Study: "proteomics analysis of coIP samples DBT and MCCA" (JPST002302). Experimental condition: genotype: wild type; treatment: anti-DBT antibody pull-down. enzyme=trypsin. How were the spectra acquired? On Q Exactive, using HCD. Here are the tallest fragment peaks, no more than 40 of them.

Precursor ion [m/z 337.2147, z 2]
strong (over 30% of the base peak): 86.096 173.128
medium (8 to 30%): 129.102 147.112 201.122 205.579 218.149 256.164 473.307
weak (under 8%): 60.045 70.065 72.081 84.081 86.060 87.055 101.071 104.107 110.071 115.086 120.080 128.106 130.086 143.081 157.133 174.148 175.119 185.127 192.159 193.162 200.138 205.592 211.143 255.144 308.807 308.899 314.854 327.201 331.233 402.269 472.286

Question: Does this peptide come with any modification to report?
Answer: The answer is no.

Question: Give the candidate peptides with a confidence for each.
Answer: {"SLAALAK": "very strong"}

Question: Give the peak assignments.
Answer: a1 (60.045), Imm-K-NH3 (84.081), Imm-L/I (86.096), internal AA-CO (115.086), y1-H2O (129.102), y1-NH3 (130.086), internal AA (143.081), y1 (147.112), internal LA-CO (157.133), a2 (173.128), internal LA (185.127), y2-H2O (200.138), b2 (201.122), y2 (218.149), internal LAA (256.164), internal AALA (327.201), y3 (331.233), y4 (402.269), y5 (473.307)

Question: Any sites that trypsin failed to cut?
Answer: There are none.

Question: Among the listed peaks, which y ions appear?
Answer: y1, y2, y3, y4 and y5.